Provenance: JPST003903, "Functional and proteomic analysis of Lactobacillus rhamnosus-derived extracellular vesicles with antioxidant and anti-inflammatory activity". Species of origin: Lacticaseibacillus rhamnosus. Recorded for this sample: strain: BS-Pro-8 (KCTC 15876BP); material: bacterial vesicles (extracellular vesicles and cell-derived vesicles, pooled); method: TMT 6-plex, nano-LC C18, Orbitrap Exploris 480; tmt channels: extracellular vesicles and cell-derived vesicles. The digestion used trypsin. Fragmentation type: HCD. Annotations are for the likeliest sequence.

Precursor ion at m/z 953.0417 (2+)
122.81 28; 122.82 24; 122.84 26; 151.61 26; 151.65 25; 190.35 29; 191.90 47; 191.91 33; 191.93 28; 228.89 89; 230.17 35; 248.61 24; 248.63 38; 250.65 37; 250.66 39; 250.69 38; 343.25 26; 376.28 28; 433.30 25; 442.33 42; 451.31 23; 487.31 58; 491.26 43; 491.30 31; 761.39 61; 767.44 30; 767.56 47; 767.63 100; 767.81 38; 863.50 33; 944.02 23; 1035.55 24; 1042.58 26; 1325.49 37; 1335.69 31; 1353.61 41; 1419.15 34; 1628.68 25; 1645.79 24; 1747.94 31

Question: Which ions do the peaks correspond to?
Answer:
376.28,y1
433.30,y2
863.50,y6
1035.55,y8
1335.69,y12
343.25,b1
442.33,b2
1042.58,b9
944.02,p-H2O^2
230.17,tag ion

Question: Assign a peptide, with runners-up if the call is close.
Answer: [TMT6plex]-LVQGSGVGDESTIGK[TMT6plex] - 99%

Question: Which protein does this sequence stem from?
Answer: Pyruvate kinase (pyk, A0A7Y7UHL5), residues 479 to 493.

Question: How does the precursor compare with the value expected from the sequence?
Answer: The calculated m/z comes out at 953.0383, for an error of +3.6 ppm.

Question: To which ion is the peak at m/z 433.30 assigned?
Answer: At m/z 433.30 the ion is y2, which denotes the last 2 residues (GK), charge 1+.

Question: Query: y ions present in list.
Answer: y1, y2, y6, y8 and y12.